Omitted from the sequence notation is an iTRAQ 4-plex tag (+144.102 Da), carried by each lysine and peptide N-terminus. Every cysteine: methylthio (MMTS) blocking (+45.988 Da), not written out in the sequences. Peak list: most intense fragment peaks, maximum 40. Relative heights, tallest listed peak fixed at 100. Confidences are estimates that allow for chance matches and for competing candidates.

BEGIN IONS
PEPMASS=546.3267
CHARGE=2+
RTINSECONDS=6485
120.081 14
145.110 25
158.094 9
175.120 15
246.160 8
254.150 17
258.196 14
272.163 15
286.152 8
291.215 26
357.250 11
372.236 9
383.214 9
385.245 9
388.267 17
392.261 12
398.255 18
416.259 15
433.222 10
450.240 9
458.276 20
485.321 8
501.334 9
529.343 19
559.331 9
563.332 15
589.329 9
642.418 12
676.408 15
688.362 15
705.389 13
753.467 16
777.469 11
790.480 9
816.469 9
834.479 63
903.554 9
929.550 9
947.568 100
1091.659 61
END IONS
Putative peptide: LGTILFGAR
Probability: 90%
Formula: C48[13C]3H86N13[15N]O12
Theoretical neutral mass: 1090.6621 Da
Mass error: -21.2 ppm
Explained intensity: 54%
Bonds covered: 7 of 8
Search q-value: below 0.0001
Observed mass: 1090.639 Da
Peak labels:
120.081,immonium F
145.110,intact tag
158.094,y(1)-NH3
175.120,y(1)
246.160,y(2)
258.196,b(1)
286.152,y(3)-NH3
385.245,int. GTIL
388.267,a(3)
398.255,b(3)-H2O
416.259,b(3)
433.222,y(4)-NH3
450.240,y(4)
529.343,b(4)
563.332,y(5)
642.418,b(5)
676.408,y(6)
777.469,y(7)
816.469,y(8)-H2O
834.479,y(8)
1091.659,p

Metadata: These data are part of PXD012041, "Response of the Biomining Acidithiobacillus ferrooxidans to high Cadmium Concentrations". Sample source (organism): Acidithiobacillus ferrooxidans ATCC 53993. The study asks how the biomining acidophile Acidithiobacillus ferrooxidans ATCC 53993 copes with high cadmium concentrations. Cells grown without cadmium, cells adapted to 100 mM CdSO4 and cells given a 60 min shock in 75 mM CdSO4 were compared by iTRAQ 4-plex quantitative proteomics. The three labelled samples were pooled into one mix, which was injected three times as technical replicates. Sample details: strain: ATCC 53993; material: cells; itraq mix: control (114), adapted to 100 mM CdSO4 (115), 60 min shock in 75 mM CdSO4 (116). enzyme=trypsin. Instrument for these spectra: TripleTOF 5600.